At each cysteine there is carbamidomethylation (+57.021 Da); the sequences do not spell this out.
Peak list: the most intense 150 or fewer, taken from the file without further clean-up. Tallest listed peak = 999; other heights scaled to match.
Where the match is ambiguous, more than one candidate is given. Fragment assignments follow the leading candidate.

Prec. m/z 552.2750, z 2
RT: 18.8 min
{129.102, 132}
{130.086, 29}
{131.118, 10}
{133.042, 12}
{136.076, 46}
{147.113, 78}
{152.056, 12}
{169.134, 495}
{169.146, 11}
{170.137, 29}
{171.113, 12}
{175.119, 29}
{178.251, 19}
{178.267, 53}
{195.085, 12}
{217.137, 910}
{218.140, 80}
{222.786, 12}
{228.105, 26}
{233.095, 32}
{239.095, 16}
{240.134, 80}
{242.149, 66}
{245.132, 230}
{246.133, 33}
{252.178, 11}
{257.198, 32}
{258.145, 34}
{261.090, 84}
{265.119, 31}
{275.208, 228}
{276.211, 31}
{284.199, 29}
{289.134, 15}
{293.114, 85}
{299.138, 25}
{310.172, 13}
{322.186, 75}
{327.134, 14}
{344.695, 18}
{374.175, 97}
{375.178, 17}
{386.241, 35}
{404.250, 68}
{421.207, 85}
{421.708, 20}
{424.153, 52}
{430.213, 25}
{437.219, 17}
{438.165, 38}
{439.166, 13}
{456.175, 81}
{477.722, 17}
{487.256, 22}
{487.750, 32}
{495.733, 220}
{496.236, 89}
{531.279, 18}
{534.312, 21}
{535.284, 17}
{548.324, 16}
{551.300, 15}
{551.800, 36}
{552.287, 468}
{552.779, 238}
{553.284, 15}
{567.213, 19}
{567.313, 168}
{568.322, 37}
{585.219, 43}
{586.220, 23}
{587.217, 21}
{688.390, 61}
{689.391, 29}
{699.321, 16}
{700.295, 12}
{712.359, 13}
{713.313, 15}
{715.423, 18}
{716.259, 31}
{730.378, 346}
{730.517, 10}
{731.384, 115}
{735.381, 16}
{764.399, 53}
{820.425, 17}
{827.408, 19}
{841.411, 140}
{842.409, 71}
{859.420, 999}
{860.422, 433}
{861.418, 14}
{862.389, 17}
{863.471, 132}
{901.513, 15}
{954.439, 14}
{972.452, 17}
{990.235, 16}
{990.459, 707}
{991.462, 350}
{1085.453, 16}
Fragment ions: 129.102 = y1-H2O, 130.086 = y1-NH3, 136.076 = imm(Y), 147.113 = y1, 217.137 = a2, 218.140 = a2 isotope, 233.095 = internal-ME-CO, 240.134 = internal-EK-H2O, 245.132 = b2, 246.133 = b2 isotope, 257.198 = y2-H2O, 258.145 = internal-EK, 261.090 = internal-ME, 265.119 = internal-EY-CO, 275.208 = y2, 276.211 = y2 isotope, 293.114 = internal-EY, 299.138 = internal-YY-CO, 327.134 = internal-YY, 374.175 = b3, 375.178 = b3 isotope, 386.241 = y3-H2O, 404.250 = y3, 421.207 = y6-H2O++, 421.708 = y6-H2O++ isotope, 424.153 = internal-MEY, 430.213 = y6++, 438.165 = internal-EYY-H2O, 439.166 = internal-EYY-H2O isotope, 456.175 = internal-EYY, 495.733 = y7++, 496.236 = y7++ isotope, 567.313 = y4, 568.322 = y4 isotope, 585.219 = internal-EYYE, 586.220 = internal-EYYE isotope, 587.217 = internal-MEYY, 700.295 = b5, 712.359 = y5-H2O, 730.378 = y5, 731.384 = y5 isotope, 841.411 = y6-H2O, 842.409 = y6-H2O isotope, 859.420 = y6, 860.422 = y6 isotope, 972.452 = y7-H2O, 990.459 = y7, 991.462 = y7 isotope
First choice: IMEYYEKK, probability 0.99
Modifications: none
Elemental formula: C51H78N10O15S
Monoisotopic mass: 1102.5369 Da
Bond coverage: 7 of 7
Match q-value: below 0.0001
Protein match: V-type proton ATPase subunit E 1 (Atp6v1e1, P50518)
Protein's organism: Mus musculus
Measured neutral mass: 1102.535 Da
Residues whose order the peaks leave open: none

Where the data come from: Taxonomy: Mus musculus. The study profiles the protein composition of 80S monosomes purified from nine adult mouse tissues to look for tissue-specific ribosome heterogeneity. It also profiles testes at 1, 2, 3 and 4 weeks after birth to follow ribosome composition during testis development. Experimental condition: material: kidney; time: adult; extract: 80S ribosome (monosome) proteins. Enzyme used for proteolysis: trypsin. Mass spectrometer: Orbitrap Fusion Lumos. Fragmentation method: HCD.